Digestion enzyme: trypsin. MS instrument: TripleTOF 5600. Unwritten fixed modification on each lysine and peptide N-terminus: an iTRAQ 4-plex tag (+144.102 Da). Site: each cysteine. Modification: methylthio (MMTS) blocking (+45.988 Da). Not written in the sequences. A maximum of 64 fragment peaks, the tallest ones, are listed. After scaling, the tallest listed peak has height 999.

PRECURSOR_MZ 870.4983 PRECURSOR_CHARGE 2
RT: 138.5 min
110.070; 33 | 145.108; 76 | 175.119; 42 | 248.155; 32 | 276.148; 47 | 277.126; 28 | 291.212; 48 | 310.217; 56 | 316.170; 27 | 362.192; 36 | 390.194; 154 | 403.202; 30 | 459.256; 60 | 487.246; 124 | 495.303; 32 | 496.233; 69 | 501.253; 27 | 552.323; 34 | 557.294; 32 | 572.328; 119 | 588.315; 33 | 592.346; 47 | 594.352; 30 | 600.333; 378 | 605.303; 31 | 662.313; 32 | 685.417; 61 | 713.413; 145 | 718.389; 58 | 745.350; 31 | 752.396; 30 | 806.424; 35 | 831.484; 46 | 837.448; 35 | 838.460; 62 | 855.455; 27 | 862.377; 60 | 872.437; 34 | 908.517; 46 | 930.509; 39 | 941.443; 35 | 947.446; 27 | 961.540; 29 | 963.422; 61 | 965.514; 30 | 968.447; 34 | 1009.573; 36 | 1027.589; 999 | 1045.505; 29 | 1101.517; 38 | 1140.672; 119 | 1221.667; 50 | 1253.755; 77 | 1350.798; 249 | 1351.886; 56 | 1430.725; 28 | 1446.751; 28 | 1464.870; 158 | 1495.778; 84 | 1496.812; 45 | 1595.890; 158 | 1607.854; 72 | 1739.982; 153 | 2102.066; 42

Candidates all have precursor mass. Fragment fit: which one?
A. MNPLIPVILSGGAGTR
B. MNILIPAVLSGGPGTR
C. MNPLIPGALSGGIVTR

A (MNPLIPVILSGGAGTR). The matched b and y ions number 14 for A, 6 for B and 11 for C.

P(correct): 99%
Fragment annotation: 175.119: y1+, 605.303: y7+, 718.389: y8+, 831.484: y9+, 1027.589: y11+, 1140.672: y12+, 1253.755: y13+, 1350.798: y14+, 1464.870: y15+, 276.148: b1+, 390.194: b2+, 487.246: b3+, 600.333: b4+, 713.413: b5+, 1009.573: y11-H2O+, 248.155: a1+, 362.192: a2+, 459.256: a3+, 685.417: a5+, 145.108: intact tag